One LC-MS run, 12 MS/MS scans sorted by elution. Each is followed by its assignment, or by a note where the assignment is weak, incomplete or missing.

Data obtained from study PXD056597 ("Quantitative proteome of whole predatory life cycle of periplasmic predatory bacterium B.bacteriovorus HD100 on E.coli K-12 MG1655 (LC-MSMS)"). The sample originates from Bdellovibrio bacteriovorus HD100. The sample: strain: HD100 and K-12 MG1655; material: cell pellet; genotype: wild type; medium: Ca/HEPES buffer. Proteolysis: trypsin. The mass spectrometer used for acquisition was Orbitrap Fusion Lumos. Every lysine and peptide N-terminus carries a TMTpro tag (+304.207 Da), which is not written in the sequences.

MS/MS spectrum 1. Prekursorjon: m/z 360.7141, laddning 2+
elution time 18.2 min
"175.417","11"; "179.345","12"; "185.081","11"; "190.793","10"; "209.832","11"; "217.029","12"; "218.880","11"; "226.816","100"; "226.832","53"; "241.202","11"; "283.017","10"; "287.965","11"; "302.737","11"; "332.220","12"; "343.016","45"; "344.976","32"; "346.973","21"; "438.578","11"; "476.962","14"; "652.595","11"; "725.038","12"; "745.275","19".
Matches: no confident match

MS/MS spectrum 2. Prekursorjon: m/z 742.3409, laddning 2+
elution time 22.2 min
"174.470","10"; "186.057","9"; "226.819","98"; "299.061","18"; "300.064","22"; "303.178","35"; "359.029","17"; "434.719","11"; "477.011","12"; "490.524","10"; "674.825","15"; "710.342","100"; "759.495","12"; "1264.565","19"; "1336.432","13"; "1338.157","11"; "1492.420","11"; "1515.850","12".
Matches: no reliable match

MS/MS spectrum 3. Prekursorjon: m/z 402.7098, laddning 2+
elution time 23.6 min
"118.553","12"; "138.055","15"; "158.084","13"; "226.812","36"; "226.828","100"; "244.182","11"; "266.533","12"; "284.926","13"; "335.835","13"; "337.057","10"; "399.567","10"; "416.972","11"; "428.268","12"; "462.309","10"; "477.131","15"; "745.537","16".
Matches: no peptide assigned

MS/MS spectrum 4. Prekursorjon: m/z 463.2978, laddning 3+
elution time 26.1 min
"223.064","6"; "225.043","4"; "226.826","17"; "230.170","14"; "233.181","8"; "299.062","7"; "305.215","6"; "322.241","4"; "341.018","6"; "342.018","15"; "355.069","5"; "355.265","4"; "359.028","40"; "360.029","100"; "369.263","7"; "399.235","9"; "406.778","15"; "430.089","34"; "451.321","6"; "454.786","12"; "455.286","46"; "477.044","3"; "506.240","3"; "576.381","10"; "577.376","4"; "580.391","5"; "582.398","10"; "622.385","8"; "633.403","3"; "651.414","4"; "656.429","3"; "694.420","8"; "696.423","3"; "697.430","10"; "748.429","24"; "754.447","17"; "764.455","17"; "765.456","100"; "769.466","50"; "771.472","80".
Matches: no confident match

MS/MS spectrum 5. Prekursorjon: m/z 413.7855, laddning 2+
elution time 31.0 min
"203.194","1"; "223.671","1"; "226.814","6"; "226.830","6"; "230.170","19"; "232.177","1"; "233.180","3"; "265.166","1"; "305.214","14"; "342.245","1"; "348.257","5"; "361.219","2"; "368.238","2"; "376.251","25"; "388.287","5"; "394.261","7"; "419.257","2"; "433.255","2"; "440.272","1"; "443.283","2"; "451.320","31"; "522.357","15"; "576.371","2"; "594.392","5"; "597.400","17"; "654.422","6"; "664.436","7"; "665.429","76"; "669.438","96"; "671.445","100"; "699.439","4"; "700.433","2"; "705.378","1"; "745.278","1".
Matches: unidentified

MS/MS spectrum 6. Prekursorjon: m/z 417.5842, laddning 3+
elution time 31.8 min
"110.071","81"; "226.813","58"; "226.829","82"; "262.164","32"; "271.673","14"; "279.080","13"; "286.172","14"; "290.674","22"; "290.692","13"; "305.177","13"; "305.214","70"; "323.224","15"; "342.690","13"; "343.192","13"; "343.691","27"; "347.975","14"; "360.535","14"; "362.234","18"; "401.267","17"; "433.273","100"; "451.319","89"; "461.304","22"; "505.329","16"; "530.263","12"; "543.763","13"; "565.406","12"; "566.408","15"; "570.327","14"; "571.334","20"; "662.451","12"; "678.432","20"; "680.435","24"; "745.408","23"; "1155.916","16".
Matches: not identified

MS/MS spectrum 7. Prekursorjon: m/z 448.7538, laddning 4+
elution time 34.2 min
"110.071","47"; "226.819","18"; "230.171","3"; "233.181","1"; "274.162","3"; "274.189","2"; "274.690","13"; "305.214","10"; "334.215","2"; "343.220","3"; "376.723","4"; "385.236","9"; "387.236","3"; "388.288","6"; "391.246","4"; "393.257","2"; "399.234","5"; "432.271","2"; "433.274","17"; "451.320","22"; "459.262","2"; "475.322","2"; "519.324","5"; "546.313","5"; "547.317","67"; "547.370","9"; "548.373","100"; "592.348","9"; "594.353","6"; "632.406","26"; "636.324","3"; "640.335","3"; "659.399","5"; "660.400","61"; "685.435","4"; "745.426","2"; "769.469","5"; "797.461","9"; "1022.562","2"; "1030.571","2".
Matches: no reliable match

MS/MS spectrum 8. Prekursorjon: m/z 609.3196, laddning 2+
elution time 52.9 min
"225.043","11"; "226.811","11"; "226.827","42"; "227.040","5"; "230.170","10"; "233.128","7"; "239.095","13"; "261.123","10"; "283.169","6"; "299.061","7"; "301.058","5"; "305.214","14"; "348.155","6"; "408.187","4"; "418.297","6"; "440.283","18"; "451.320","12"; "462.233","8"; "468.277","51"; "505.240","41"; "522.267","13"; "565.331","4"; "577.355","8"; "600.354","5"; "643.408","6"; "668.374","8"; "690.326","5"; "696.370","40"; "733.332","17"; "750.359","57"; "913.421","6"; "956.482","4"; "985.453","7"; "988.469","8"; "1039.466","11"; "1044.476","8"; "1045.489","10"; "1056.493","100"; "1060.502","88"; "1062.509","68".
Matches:
* YPMPYSR	60%
Labelled peaks: 750.359 is y6 | 468.277 is b1 | 505.240 is y4-NH3 | 696.370 is b3 | 440.283 is a1 | 733.332 is y6-NH3 | 305.214 is intact tag | 522.267 is y4 | 668.374 is a3 | 348.155 is PYS internal | 408.187 is y3-NH3 | 565.331 is b2 | 956.482 is b5

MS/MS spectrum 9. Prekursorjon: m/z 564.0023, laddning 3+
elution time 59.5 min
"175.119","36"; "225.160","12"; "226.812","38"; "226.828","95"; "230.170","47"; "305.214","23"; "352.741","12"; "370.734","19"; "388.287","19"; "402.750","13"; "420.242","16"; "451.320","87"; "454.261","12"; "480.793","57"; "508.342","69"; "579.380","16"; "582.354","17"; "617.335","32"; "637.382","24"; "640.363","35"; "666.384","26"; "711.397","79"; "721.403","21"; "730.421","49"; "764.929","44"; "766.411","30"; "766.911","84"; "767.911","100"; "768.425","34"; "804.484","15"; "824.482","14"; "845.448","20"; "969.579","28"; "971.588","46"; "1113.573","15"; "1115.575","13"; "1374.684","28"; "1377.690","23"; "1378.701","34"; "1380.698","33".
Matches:
* RISAIDIGSNAIR	60%
* RLSAIDIGSNAIR	30%
Labelled peaks (best match): 480.793 is b6^2+ | 730.421 is y7 | 175.119 is y1 | 617.335 is y6 | 666.384 is b10^2+ | 305.214 is intact tag | 845.448 is y8

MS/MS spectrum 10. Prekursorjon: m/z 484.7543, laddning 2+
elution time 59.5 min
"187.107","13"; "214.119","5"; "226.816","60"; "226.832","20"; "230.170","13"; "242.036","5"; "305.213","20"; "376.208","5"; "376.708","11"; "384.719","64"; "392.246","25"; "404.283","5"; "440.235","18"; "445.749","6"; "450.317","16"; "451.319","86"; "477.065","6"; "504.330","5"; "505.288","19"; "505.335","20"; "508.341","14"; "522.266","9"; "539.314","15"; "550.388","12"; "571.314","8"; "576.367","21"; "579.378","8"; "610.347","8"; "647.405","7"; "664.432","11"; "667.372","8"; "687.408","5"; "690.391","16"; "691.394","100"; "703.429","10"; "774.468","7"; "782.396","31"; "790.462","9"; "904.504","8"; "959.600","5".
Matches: no peptide assigned

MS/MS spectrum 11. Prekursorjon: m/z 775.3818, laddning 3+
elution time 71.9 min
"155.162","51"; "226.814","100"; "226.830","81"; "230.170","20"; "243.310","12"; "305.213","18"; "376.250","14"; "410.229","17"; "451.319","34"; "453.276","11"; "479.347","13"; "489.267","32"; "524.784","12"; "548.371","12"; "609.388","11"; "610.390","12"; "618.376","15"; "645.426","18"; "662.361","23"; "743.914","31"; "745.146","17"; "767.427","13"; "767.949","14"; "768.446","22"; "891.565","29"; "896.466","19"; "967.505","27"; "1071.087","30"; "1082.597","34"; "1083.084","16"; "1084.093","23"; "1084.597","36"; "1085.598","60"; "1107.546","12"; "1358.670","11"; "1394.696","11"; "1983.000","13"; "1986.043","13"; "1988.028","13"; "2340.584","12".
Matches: not identified

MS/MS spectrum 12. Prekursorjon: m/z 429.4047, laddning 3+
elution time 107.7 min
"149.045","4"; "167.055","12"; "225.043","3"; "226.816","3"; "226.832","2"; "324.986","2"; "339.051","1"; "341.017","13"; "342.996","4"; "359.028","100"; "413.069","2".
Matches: unknown